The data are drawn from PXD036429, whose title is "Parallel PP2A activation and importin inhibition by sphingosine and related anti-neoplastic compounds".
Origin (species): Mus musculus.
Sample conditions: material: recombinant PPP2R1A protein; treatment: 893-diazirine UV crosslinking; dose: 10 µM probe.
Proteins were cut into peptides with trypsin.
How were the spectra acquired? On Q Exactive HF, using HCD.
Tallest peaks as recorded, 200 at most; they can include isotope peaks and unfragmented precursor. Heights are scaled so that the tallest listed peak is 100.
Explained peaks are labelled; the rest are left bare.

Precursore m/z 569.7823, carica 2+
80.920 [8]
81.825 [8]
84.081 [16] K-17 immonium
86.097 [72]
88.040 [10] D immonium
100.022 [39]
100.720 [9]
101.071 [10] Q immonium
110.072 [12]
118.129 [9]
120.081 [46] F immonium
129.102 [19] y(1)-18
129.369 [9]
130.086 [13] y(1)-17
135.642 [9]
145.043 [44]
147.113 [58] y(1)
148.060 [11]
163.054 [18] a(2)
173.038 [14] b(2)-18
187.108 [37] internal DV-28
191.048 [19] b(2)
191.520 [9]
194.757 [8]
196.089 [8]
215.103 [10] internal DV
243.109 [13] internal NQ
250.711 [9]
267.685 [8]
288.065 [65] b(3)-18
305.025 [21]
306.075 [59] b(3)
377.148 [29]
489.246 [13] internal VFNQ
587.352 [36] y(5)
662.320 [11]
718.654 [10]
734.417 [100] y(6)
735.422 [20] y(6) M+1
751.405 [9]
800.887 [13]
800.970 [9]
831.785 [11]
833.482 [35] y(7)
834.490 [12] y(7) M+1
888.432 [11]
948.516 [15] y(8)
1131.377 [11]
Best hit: CSDVFNQVVK (prob. 99%)
PTMs: none
Precursor mass error: +1.1 ppm
Intensity explained: 61%
Precursor neutral mass: 1137.550 Da
Termini: one end was not made by the enzyme
Order not shown by the fragments: C1-S2, N6-V9